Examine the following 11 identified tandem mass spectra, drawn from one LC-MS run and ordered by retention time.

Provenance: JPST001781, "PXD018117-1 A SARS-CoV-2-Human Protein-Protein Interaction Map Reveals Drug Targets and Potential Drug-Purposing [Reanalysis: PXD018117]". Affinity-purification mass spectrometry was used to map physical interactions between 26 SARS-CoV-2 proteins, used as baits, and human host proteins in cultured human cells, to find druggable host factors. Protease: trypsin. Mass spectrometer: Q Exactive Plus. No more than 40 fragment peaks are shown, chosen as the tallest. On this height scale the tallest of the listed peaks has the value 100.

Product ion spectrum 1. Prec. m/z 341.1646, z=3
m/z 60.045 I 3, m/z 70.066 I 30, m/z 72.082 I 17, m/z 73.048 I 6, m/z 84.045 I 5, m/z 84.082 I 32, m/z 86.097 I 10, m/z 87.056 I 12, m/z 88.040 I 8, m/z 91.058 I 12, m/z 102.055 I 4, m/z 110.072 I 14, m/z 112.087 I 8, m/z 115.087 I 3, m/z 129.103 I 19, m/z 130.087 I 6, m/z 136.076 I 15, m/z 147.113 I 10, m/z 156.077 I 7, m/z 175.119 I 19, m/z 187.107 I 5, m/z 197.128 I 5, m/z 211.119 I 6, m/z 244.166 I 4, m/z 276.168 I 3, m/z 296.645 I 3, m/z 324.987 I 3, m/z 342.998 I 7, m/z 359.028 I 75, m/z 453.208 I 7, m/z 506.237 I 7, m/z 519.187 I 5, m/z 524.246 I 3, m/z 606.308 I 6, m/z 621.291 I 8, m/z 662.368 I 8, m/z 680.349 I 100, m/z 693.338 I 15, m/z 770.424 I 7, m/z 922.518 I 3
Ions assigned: 147.113 (y1 +K); 606.308 (y5); 693.338 (y6 +S); 129.103 (y1-H2O); 130.087 (y1-NH3); 87.056 (a1); 60.045 (Imm-S); 72.082 (Imm-V); 84.045 (Imm-E-H2O); 84.082 (Imm-K-NH3); 88.040 (Imm-D); 102.055 (Imm-E)
Suggested sequence: NDVSDSEKK
How sure: 90%
Competing matches: none
Chemical formula: C40H68N12O19
Calculated monoisotopic mass: 1020.4724 Da
Precursor error: -0.4 ppm
Cleavages seen: 3 of 8
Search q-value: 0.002

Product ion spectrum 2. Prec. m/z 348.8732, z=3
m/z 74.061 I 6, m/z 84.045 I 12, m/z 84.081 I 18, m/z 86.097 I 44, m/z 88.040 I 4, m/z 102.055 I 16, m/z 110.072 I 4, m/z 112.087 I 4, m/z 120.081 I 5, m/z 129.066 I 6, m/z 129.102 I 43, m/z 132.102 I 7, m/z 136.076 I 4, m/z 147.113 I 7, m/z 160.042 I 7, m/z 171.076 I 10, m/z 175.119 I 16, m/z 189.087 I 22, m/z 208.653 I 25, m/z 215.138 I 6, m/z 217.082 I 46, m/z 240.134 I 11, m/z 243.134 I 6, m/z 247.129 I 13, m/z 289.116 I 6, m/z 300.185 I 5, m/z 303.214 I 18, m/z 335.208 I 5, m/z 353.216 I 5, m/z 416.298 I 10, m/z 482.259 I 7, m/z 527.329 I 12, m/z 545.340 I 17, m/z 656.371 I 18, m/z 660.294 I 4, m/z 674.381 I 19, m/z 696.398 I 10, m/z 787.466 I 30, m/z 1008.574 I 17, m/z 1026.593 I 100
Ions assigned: 175.119 (y1 +R); 303.214 (y2 +K); 416.298 (y3 +L); 208.653 (y3++); 545.340 (y4 +E); 674.381 (y5 +E); 787.466 (y6 +L); 527.329 (y4-H2O); 656.371 (y5-H2O); 240.134 (b2-H2O); 353.216 (b3-H2O); 482.259 (b4-H2O); 102.055 (a1); 84.045 (Imm-E-H2O); 84.081 (Imm-K-NH3); 86.097 (Imm-L/I); 112.087 (Imm-R-NH3)
Suggested sequence: EKLEELKR
How sure: 90%
Competing matches: none
Chemical formula: C45H81N13O15
Calculated monoisotopic mass: 1043.5975 Da
Precursor error: +0.2 ppm
Cleavages seen: 6 of 7

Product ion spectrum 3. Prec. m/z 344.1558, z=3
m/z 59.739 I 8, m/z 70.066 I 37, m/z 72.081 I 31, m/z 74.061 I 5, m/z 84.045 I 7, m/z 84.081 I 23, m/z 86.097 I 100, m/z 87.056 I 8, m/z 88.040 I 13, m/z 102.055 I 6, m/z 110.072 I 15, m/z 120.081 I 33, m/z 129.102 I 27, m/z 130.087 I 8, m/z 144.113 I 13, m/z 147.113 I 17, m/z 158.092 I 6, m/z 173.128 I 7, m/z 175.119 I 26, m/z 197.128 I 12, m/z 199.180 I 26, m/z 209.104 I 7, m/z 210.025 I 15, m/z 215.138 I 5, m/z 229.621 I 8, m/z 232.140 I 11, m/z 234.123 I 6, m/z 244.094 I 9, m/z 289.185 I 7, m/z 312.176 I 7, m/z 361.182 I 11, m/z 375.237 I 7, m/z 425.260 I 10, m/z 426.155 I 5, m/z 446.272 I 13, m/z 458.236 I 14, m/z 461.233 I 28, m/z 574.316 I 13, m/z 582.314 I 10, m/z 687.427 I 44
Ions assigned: 175.119 (y1 +R); 232.140 (y2 +G); 361.182 (y3 +E); 458.236 (y4 +P); 229.621 (y4++); 209.104 (b2 +AH); 426.155 (b4 +GC(cam)); 158.092 (y1-NH3); 70.066 (Imm-P); 84.045 (Imm-E-H2O); 102.055 (Imm-E); 110.072 (Imm-H); 120.081 (Imm-F)
Suggested sequence: AHGC(cam)FPEGR
How sure: 99%
Competing matches: none
Chemical formula: C43H63N15O13S
Calculated monoisotopic mass: 1029.4450 Da
Precursor error: +0.5 ppm
Cleavages seen: 6 of 8
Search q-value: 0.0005

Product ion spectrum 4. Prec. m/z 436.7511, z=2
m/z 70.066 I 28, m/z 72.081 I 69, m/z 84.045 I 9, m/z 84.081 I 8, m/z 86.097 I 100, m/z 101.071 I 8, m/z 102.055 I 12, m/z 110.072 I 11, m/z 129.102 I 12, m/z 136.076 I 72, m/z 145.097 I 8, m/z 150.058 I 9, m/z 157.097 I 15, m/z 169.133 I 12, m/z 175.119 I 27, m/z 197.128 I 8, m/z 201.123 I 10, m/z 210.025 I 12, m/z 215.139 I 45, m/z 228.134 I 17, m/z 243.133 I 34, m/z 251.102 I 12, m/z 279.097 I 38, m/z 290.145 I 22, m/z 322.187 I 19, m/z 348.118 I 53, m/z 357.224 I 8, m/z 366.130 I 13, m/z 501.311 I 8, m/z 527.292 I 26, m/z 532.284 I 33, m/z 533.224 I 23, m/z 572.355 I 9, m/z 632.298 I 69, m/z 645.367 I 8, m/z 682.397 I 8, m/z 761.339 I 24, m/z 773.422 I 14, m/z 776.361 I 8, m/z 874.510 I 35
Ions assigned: 175.119 (y1 +R); 532.284 (y5); 645.367 (y6 +I); 773.422 (y8 +GA); 157.097 (b2 +VG); 228.134 (b3 +A); 129.102 (a2); 72.081 (Imm-V); 86.097 (Imm-L/I)
Suggested sequence: VGAITAANR
How sure: 99%
Competing matches: none
Chemical formula: C36H65N13O12
Calculated monoisotopic mass: 871.4876 Da
Precursor error: +0.1 ppm
Cleavages seen: 5 of 8
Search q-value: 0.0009

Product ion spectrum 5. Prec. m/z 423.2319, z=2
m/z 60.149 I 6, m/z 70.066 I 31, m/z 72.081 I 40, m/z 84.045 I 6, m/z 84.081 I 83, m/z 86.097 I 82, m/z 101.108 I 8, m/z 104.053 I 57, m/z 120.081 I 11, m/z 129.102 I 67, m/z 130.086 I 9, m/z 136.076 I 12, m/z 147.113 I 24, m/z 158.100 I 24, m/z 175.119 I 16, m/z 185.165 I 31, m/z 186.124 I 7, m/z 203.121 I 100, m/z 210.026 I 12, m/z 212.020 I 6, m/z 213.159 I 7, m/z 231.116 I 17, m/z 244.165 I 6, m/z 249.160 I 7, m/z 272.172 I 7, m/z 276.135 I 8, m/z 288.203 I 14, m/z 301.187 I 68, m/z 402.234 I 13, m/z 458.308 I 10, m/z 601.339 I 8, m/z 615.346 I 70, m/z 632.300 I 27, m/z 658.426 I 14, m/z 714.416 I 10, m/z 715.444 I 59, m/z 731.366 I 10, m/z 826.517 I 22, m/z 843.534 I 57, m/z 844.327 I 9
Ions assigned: 147.113 (y1 +K); 301.187 (y3 +PG); 402.234 (y4 +T); 615.346 (y7 +GGV); 714.416 (y8 +V); 231.116 (b2 +MV); 129.102 (y1-H2O); 130.086 (y1-NH3); 186.124 (y2-H2O); 203.121 (a2); 70.066 (Imm-P); 72.081 (Imm-V); 84.081 (Imm-K-NH3); 101.108 (Imm-K); 104.053 (Imm-M)
Suggested sequence: MVGGVTPGK
How sure: 99%
Competing matches: none
Chemical formula: C36H64N10O11S
Calculated monoisotopic mass: 844.4477 Da
Precursor error: +1.9 ppm
Cleavages seen: 5 of 8
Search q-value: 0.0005

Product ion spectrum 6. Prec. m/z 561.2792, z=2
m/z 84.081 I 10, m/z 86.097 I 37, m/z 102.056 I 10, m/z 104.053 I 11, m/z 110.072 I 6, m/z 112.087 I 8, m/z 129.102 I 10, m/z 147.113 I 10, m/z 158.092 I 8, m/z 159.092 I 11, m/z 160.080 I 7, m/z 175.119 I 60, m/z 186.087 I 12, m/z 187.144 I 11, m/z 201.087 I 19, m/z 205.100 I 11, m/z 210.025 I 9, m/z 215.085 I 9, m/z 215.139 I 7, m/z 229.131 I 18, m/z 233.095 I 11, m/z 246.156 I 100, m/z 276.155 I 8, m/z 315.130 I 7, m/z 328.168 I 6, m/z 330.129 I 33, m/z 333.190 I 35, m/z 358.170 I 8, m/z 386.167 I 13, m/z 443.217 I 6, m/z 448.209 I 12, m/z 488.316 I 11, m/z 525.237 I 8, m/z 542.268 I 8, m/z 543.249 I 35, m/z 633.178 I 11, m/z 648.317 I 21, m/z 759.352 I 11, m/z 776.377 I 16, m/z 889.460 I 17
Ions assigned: 147.113 (y1 +K); 276.155 (y2 +E); 648.317 (y6); 776.377 (y7 +Q); 889.460 (y8 +I); 233.095 (b2 +MT); 129.102 (y1-H2O); 759.352 (y7-NH3); 215.085 (b2-H2O); 328.168 (b3-H2O); 205.100 (a2); 84.081 (Imm-K-NH3); 86.097 (Imm-L/I); 102.056 (Imm-E); 104.053 (Imm-M)
Suggested sequence: MTIQTVGDEK
How sure: 99%
Competing matches: none
Chemical formula: C46H80N12O18S
Calculated monoisotopic mass: 1120.5434 Da
Precursor error: +0.4 ppm
Cleavages seen: 5 of 9
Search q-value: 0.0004

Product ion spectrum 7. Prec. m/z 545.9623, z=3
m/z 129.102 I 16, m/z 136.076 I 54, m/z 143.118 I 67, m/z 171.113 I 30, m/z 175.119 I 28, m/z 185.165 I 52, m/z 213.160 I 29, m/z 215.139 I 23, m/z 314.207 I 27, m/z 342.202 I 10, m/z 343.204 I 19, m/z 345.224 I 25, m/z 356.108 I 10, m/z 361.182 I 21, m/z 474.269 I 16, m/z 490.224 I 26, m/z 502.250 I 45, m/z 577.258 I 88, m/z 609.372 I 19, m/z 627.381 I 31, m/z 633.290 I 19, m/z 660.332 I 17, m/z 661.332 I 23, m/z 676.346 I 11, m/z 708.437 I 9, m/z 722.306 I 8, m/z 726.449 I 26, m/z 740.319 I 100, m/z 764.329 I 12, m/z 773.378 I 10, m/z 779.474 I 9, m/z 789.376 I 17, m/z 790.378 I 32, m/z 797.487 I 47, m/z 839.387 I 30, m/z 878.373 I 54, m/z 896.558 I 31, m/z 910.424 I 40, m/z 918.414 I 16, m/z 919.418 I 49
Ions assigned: 175.119 (y1 +R); 361.182 (y3 +AD); 490.224 (y4 +E); 577.258 (y5 +S); 740.319 (y6 +Y); 839.387 (y7 +V); 910.424 (y8 +A); 627.381 (b6); 726.449 (b7 +V); 797.487 (b8 +A); 896.558 (b9 +V); 722.306 (y6-H2O); 660.332 (y12-H2O++); 609.372 (b6-H2O); 708.437 (b7-H2O); 779.474 (b8-H2O); 143.118 (LG-CO internal); 171.113 (LG internal); 136.076 (Imm-Y)
Suggested sequence: KLGVQTVAVYSEADR
How sure: 99%
Competing matches: none
Chemical formula: C71H118N20O24
Calculated monoisotopic mass: 1634.8628 Da
Precursor error: +1.4 ppm
Cleavages seen: 8 of 14
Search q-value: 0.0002

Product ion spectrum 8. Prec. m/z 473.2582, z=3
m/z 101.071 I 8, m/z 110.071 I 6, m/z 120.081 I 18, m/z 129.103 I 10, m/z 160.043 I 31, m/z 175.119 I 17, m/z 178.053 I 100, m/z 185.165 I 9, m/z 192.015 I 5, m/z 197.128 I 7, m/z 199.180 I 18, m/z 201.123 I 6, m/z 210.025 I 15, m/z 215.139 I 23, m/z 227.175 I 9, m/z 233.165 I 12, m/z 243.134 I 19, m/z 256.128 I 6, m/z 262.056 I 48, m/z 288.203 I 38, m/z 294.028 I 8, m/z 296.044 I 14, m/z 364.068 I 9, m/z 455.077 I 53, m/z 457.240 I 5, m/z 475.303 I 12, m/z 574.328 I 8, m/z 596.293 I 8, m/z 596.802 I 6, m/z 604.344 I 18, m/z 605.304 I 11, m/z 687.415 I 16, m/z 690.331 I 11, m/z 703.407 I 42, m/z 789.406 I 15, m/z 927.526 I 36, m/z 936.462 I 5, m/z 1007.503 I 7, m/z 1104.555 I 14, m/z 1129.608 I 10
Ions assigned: 175.119 (y1 +R); 690.331 (y6); 789.406 (y7 +V); 936.462 (y8 +F); 1007.503 (y9 +A); 1104.555 (y10 +P); 596.293 (y11++ +S); 227.175 (b2 +IL); 199.180 (a2); 110.071 (Imm-H); 120.081 (Imm-F)
Suggested sequence: ILSPAFVSHYAGR
How sure: 99%
Competing matches: none
Chemical formula: C66H100N18O17
Calculated monoisotopic mass: 1416.7514 Da
Precursor error: +1.0 ppm
Cleavages seen: 7 of 12
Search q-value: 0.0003

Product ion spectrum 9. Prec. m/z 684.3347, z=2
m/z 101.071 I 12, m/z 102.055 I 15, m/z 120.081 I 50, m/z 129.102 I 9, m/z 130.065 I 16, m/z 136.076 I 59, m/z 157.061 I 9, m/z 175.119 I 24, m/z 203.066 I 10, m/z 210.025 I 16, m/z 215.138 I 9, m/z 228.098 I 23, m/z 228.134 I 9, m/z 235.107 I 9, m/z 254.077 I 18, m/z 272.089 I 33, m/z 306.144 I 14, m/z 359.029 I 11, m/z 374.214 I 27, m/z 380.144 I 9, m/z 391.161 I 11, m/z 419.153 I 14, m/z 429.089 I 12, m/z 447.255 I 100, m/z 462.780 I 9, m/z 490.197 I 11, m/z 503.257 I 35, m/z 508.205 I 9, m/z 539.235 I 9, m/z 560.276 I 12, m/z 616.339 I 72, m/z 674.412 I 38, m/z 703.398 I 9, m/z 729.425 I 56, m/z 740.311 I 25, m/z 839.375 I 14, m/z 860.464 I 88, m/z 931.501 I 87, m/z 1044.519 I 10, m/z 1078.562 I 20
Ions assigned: 175.119 (y1 +R); 374.214 (y3 +AQ); 503.257 (y4 +E); 616.339 (y5 +L); 729.425 (y6 +L); 860.464 (y7 +M); 931.501 (y8 +A); 1078.562 (y9 +F); 203.066 (b2 +DS); 508.205 (b5 +SFA); 272.089 (b3-H2O); 419.153 (b4-H2O); 490.197 (b5-H2O); 235.107 (SF internal); 306.144 (SFA internal); 101.071 (Imm-Q); 102.055 (Imm-E); 120.081 (Imm-F)
Suggested sequence: DSSFAMLLEAQR
How sure: 99%
Competing matches: none
Chemical formula: C58H94N16O20S
Calculated monoisotopic mass: 1366.6551 Da
Precursor error: -0.2 ppm
Cleavages seen: 9 of 11
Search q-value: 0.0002

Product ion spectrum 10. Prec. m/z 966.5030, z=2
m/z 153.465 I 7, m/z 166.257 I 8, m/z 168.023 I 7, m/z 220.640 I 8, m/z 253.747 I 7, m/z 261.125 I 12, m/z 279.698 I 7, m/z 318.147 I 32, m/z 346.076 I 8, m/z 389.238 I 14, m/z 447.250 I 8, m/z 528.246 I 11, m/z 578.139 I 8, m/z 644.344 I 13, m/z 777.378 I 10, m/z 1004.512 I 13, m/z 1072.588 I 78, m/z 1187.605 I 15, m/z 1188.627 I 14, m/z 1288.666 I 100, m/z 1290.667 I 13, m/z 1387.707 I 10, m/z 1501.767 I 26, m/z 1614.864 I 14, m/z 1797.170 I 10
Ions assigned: 389.238 (y3 +LEK); 1072.588 (y10); 1187.605 (y11 +D); 1288.666 (y12 +T); 1387.707 (y13 +V); 1501.767 (y14 +N); 1614.864 (y15 +L); 318.147 (b3 +GLM(ox)); 644.344 (b6 +LNV); 528.246 (b5-NH3); 261.125 (LM(ox) internal)
Suggested sequence: GLM(ox)LNVTDPASIESVLEK
How sure: 90%
Competing matches: none
Chemical formula: C83H142N20O30S
Calculated monoisotopic mass: 1930.9921 Da
Precursor error: -0.4 ppm
Cleavages seen: 7 of 17
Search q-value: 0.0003

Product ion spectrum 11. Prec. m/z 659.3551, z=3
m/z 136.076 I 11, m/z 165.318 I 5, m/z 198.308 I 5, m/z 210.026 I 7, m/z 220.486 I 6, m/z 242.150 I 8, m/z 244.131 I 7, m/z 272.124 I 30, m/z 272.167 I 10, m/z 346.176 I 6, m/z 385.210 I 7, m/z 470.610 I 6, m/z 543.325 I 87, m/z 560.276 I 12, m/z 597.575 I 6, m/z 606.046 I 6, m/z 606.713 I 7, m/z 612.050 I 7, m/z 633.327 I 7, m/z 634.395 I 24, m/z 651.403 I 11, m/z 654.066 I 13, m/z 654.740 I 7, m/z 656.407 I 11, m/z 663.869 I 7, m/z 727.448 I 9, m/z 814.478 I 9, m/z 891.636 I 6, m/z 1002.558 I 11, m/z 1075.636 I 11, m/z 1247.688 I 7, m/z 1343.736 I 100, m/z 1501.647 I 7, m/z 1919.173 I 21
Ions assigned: 543.325 (y5); 272.167 (y5++); 656.407 (y6 +L); 727.448 (y7 +A); 814.478 (y8 +S); 1002.558 (y10 +TS); 1343.736 (y13 +PPF); 272.124 (b3 +DGV); 385.210 (b4 +L); 633.327 (b6 +FT); 244.131 (a3); 346.176 (FTP internal)
Suggested sequence: DGVLFTPPFTSSALPGITR
How sure: 90%
Competing matches: none
Chemical formula: C91H142N22O27
Calculated monoisotopic mass: 1975.0415 Da
Precursor error: +1.0 ppm
Cleavages seen: 8 of 18
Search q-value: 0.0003